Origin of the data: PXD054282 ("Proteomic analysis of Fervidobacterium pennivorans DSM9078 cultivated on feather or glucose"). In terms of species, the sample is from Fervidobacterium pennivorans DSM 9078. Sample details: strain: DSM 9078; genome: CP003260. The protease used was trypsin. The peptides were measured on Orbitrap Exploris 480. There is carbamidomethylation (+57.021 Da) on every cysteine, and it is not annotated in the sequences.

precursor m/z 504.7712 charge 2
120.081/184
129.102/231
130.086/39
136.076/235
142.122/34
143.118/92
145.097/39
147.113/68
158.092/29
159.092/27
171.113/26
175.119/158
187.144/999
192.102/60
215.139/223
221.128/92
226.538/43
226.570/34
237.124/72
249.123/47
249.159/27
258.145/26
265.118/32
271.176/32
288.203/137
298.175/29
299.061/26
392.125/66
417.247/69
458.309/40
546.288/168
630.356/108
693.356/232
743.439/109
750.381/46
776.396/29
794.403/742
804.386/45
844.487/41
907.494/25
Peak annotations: {"Imm-F": 120.08, "y1-NH3": 158.09, "y1": 175.12, "a2": 187.14, "b2": 215.14, "internal TF-CO": 221.13, "internal TF": 249.12, "y2-NH3": 271.18, "y2": 288.20, "b3-H2O": 298.18, "y3": 417.25, "y4": 546.29, "y5": 693.36, "y6-H2O": 776.40, "y6": 794.40, "y7": 907.49}
Peptide call: TLTFEELR
Posterior probability: 99%
Modifications: none
Theoretical neutral mass: 1007.5288 Da
Intensity explained: 67%
Source protein: Iron-only hydrogenase maturation protein HydG (Ferpe_0289, H9UA87)
Protein positions: 116-123
Protein's organism: Fervidobacterium pennivorans
Order not fixed by the main ion series: none